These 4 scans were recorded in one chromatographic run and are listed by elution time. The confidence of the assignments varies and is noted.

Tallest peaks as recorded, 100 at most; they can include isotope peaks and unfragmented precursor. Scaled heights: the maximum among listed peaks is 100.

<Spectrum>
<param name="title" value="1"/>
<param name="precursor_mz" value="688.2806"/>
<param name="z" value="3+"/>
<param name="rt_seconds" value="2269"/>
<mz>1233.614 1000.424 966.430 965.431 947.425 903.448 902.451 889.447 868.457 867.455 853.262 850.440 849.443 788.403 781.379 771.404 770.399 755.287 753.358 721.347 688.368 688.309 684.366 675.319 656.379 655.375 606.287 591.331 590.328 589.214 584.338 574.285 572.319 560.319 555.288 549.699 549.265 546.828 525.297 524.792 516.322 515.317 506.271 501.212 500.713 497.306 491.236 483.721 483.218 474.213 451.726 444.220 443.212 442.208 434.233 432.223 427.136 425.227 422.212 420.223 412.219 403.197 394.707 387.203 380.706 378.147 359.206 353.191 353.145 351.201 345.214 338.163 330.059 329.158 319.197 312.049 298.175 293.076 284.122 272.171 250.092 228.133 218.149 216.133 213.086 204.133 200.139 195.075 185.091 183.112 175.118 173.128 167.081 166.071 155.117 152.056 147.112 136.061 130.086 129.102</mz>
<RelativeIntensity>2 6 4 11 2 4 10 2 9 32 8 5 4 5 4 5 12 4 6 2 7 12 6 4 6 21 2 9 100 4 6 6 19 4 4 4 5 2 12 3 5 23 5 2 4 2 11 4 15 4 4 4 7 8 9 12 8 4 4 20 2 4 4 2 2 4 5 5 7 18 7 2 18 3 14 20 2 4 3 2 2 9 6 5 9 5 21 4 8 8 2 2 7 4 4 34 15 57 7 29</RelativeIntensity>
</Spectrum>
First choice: KSHS[Phospho]S[Phospho]PSLNPDAS[Phospho]PVTAK
Estimated probability: 0.85
Alternative assignments: KSHSS[Phospho]PS[Phospho]LNPDAS[Phospho]PVTAK - 0.10; KSHS[Phospho]SPS[Phospho]LNPDAS[Phospho]PVTAK - 0.05
Peaks accounted for for the first candidate:
  129.102 y(1)-H2O
  130.086 y(1)-NH3
  147.112 y(1)
  200.139 y(2)-H2O
  216.133 b(2)
  218.149 y(2)
  284.122 PDA internal
  298.175 PSL internal
  319.197 y(3)
  353.191 b(3)
  412.219 PSLN internal
  422.212 b(4)-H3PO4
  427.136 b(7)-H2O(2+)
  434.233 y(9)-H3PO4(2+)
  474.213 y(9)-H2O(2+)
  483.218 y(9)(2+)
  483.721 y(9)(2+) 13C
  497.306 y(5)-H2O
  500.713 b(9)-H3PO4(2+)
  501.212 b(9)-H3PO4(2+) 13C
  515.317 y(5)
  516.322 y(5) 13C
  549.699 b(9)(2+)
  584.338 y(6)-H3PO4
  589.214 b(5)-H3PO4
  655.375 y(7)-H3PO4
  656.379 y(7)-H3PO4 13C
  753.358 y(7)
  770.399 y(8)-H3PO4
  771.404 y(8)-H3PO4 13C
  853.262 b(7)-H2O
  867.455 y(9)-H3PO4
  868.457 y(9)-H3PO4 13C
  947.425 y(9)-H2O
  965.431 y(9)
  966.430 y(9) 13C
  1000.424 b(9)-H3PO4

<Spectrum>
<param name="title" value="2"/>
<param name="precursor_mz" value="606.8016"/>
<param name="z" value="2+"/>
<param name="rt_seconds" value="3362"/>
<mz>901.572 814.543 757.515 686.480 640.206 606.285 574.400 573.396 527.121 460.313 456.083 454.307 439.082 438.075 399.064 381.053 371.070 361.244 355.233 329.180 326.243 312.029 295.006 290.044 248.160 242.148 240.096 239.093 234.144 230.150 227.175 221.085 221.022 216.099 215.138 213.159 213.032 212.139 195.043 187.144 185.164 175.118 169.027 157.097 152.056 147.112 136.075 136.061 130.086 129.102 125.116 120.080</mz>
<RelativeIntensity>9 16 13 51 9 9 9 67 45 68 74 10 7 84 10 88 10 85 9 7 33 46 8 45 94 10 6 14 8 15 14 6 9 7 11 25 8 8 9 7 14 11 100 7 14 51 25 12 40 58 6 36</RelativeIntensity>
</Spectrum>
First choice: C[Trioxidation]C[Carbamidomethyl]SGAIIVLTK
Estimated probability: 0.90
Alternative assignments: nothing close
Peaks accounted for:
  129.102 y(1)-H2O
  130.086 y(1)-NH3
  147.112 y(1)
  185.164 IV-CO internal
  187.144 LT-CO internal
  213.159 IV internal
  215.138 LT internal
  216.099 SGA internal
  227.175 II internal
  230.150 y(2)-H2O
  242.148 GAI internal
  248.160 y(2)
  312.029 b(2)
  326.243 IIV internal
  329.180 SGAI internal
  355.233 GAII internal
  361.244 y(3)
  371.070 a(3)
  381.053 b(3)-H2O
  399.064 b(3)
  438.075 b(4)-H2O
  439.082 b(4)-H2O 13C
  456.083 b(4)
  460.313 y(4)
  527.121 b(5)
  573.396 y(5)
  574.400 y(5) 13C
  640.206 b(6)
  686.480 y(6)
  757.515 y(7)
  814.543 y(8)
  901.572 y(9)

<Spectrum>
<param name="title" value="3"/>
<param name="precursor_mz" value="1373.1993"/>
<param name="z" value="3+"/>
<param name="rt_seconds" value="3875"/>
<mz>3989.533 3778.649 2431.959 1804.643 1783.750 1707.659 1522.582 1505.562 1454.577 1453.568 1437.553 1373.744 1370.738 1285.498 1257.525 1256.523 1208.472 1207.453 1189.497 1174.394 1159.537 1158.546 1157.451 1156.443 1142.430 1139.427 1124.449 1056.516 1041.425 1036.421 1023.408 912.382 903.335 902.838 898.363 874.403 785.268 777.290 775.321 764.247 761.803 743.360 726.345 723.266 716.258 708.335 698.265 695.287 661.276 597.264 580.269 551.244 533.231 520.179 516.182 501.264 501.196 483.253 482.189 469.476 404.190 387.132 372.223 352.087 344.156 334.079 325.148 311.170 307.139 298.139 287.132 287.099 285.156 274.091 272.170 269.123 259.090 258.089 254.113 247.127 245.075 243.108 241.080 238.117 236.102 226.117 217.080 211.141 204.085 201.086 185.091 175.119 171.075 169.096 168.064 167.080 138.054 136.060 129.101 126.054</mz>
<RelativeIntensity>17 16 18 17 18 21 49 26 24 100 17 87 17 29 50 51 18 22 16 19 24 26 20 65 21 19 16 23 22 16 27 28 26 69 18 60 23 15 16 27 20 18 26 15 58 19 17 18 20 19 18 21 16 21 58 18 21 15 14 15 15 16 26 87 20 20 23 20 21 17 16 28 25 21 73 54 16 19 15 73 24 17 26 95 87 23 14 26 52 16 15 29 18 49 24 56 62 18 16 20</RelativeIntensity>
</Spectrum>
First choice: AASGITNQMS[Phospho]IDELS[Phospho]PC[Carbamidomethyl]EEEAPSSPAEDEHNQN[Deamidated]GNLD
Estimated probability: 0.70
Alternative assignments: AASGITNQMS[Phospho]IDELS[Phospho]PC[Carbamidomethyl]EEEAPSSPAEDEHNQNGN[Deamidated]LD - 0.15
Peaks accounted for for the first candidate:
  247.127 y(2)
  269.123 b(4)-H2O
  285.156 GNL internal
  287.099 N[Deamidated]GN internal
  287.132 b(4)
  298.139 EAP internal
  344.156 TNQ internal
  387.132 PC[Carbamidomethyl]E internal
  483.253 b(6)-H2O
  501.264 b(6)
  516.182 y(5)-NH3
  661.276 y(6)
  726.345 b(8)-NH3
  743.360 b(8)
  761.803 y(14)-H2O(2+)
  775.321 y(7)
  874.403 b(9)
  898.363 y(17)(2+)
  912.382 y(8)
  1023.408 b(10)-H2O
  1041.425 b(10)
  1056.516 b(11)-H3PO4
  1139.427 y(10)-NH3
  1156.443 y(10)
  1157.451 y(10) 13C
  1285.498 y(11)
  1453.568 y(13)
  1454.577 y(13) 13C
  1522.582 y(14)-H2O
  1707.659 y(16)-NH3

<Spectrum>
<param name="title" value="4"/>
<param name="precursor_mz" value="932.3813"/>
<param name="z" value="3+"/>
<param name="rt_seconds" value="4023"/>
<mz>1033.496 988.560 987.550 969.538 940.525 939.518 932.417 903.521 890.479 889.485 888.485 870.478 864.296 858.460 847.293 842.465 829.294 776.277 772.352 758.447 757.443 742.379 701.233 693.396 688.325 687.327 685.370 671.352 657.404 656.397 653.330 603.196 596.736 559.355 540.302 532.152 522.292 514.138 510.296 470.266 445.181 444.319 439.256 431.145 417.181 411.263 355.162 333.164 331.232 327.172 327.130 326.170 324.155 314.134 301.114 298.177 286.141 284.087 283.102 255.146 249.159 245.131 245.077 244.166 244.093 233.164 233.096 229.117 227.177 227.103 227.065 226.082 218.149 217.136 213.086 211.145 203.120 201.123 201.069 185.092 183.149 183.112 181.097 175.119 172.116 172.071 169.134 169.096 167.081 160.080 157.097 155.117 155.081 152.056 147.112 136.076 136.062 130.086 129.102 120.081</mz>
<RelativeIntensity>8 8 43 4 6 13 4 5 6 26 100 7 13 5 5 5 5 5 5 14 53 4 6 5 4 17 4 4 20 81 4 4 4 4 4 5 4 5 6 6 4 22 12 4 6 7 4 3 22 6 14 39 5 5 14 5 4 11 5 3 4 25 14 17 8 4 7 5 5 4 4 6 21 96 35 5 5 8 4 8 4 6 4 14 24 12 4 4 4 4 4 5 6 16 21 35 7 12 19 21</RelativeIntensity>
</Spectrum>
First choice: MIGDDEDAYSDS[Phospho]EGNEVMTPDILAK
Estimated probability: 0.60
Alternative assignments: MIGDDEDAYS[Phospho]DSEGNEVMTPDILAK - 0.30; MIGDDEDAY[Phospho]SDSEGNEVMTPDILAK - 0.10
Peaks accounted for for the first candidate:
  129.102 y(1)-H2O
  130.086 y(1)-NH3
  136.076 Imm-Y
  147.112 y(1)
  172.071 GN internal
  185.092 PD-CO internal
  201.123 y(2)-NH3
  213.086 PD internal
  217.136 a(2)
  218.149 y(2)
  226.082 NE-H2O internal
  227.065 DE-H2O internal
  227.177 IL internal
  229.117 EV internal
  233.096 MT internal
  244.093 NE internal
  245.077 DE internal
  245.131 b(2)
  283.102 EGN-H2O internal
  286.141 IGD internal
  301.114 EGN internal
  314.134 TPD internal
  326.170 PDI internal
  327.172 PDI internal 13C
  331.232 y(3)
  417.181 b(4)
  439.256 PDIL internal
  444.319 y(4)
  656.397 y(6)
  657.404 y(6) 13C
  757.443 y(7)
  758.447 y(7) 13C
  776.277 b(7)
  829.294 b(8)-H2O
  870.478 y(8)-H2O
  888.485 y(8)
  889.485 y(8) 13C
  969.538 y(9)-H2O
  987.550 y(9)
  988.560 y(9) 13C

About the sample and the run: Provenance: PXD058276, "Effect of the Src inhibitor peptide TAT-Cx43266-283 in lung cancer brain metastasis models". Species sampled: Mus musculus. The study tests whether the Src inhibitor peptide TAT-Cx43266-283 acts against lung cancer brain metastasis, using cancer stem cells from the murine LLC lung cancer line in vitro and as intracranial implants in immunocompetent mice. Phosphoproteomics of cells or brain tumour tissue was used to find signalling pathways changed by the peptide. Experimental condition: extract: phosphopeptides (titanium dioxide enrichment). enzyme=trypsin. The mass spectrometer used for acquisition was Q Exactive.